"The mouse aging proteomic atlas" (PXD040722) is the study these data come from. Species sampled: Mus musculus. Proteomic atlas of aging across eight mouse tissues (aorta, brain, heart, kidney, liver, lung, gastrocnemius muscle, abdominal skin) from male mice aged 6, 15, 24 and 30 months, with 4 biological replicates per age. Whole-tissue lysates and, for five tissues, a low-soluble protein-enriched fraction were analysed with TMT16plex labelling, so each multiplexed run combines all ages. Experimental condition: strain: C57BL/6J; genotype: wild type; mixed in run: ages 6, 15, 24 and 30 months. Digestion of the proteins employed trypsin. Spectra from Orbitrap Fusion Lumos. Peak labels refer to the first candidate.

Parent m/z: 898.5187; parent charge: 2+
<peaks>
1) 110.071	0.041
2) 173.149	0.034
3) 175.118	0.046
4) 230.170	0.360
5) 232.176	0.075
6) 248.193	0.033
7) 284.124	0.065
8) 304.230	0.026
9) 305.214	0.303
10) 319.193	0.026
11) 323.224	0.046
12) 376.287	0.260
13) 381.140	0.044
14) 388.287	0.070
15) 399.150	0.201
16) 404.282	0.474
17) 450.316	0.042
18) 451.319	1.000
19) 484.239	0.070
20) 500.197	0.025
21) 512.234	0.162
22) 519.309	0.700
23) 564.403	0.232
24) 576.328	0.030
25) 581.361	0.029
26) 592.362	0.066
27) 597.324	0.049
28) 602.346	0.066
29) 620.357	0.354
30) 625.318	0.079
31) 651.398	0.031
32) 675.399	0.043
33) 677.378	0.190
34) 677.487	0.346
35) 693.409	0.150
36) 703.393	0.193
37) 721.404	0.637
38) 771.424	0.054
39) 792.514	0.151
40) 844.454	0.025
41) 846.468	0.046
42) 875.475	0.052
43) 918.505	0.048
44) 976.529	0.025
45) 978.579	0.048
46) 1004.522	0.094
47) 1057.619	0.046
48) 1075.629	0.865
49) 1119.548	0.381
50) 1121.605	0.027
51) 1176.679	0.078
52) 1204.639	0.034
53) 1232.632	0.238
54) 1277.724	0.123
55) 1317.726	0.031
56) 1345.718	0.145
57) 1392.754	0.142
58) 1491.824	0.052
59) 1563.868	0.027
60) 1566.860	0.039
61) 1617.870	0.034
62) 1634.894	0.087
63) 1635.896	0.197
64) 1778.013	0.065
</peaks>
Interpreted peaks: 451.319 y1, 564.403 y2, 677.487 y3, 792.514 y4, 978.579 y6, 1075.629 y7, 1176.679 y8, 1277.724 y9, 1392.754 y10, 404.282 b1, 519.309 b2, 620.357 b3, 721.404 b4, 875.475 b6, 1004.522 b7, 1119.548 b8, 1232.632 b9, 1345.718 b10, 1057.619 y7-H2O, 602.346 b3-H2O, 703.393 b4-H2O, 376.287 a1, 592.362 a3, 693.409 a4, 976.529 a7, 1204.639 a9, 1317.726 a10, 284.124 int(PGE), 399.150 int(PGED), 512.234 int(PGEDL), 625.318 int(PGEDLI), 305.214 tag ion
Possible sequences:
  (+304.21)-VDTTPGEDLIK(+304.21) (very strong)
Chemical formula: C67[13C]14H136N14[15N]4O26; Explained intensity: 79%; Bond coverage: 10 of 10